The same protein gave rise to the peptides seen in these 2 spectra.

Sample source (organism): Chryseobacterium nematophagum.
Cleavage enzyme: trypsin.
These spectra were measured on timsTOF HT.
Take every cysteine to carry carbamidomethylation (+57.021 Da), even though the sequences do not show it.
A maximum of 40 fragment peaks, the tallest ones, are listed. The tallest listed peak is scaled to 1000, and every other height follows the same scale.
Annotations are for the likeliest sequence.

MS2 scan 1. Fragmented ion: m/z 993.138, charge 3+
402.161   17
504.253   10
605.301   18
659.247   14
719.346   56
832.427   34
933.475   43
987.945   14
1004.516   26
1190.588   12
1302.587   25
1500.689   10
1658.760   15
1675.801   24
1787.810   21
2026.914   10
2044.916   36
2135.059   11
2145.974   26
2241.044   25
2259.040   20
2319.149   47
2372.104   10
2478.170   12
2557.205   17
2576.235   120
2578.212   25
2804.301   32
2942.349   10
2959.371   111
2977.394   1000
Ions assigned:
504.253 → y4
605.301 → y5
719.346 → y6
832.427 → y7
933.475 → y8
1004.516 → y9
1190.588 → y10
1675.801 → y15
2135.059 → y19
2319.149 → y21
2576.235 → y23
402.161 → b4
659.247 → b6
1302.587 → b12
1500.689 → b14
1658.760 → b16
1787.810 → b17
2044.916 → b19
2145.974 → b20
2259.040 → b21
2026.914 → b19-H2O
2241.044 → b21-H2O
2977.394 → p
Likeliest peptide: TANDPCPSGFRVPTSAEWATLNTNNTR (99%)

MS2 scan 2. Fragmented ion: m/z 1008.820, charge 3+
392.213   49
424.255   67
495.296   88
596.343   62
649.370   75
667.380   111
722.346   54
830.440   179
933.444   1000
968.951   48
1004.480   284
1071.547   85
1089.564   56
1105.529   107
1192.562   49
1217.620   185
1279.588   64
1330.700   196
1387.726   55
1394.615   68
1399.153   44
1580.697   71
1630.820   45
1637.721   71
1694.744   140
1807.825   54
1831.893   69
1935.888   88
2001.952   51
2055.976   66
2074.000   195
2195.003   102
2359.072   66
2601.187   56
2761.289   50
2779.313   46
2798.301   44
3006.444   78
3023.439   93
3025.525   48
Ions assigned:
392.213 → y4
722.346 → y7
933.444 → y9
1004.480 → y10
1105.529 → y11
1192.562 → y12
1279.588 → y13
1394.615 → y14
1580.697 → y15
1637.721 → y16
1694.744 → y17
1807.825 → y18
1935.888 → y20
2195.003 → y23
2601.187 → y27
1399.153 → y29++
424.255 → b4
495.296 → b5
596.343 → b6
667.380 → b7
830.440 → b8
1089.564 → b11
1217.620 → b13
1330.700 → b14
1387.726 → b15
1630.820 → b17
2779.313 → y29-H2O
649.370 → b7-H2O
1071.547 → b11-H2O
2074.000 → b22-H2O
Likeliest peptide: INPVATAYSTAGAIGGWDSSTAPNGSWSASK (99%)

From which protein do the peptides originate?
Fibrobacter succinogenes major paralogous domain-containing protein (D1632_03365, A0A3M7LE72).

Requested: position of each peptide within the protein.
INPVATAYSTAGAIGGWDSSTAPNGSWSASK (299-329), TANDPCPSGFRVPTSAEWATLNTNNTR (330-356).

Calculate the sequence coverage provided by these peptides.
Of the 454 residues in the protein, the peptides cover 58, or 13%.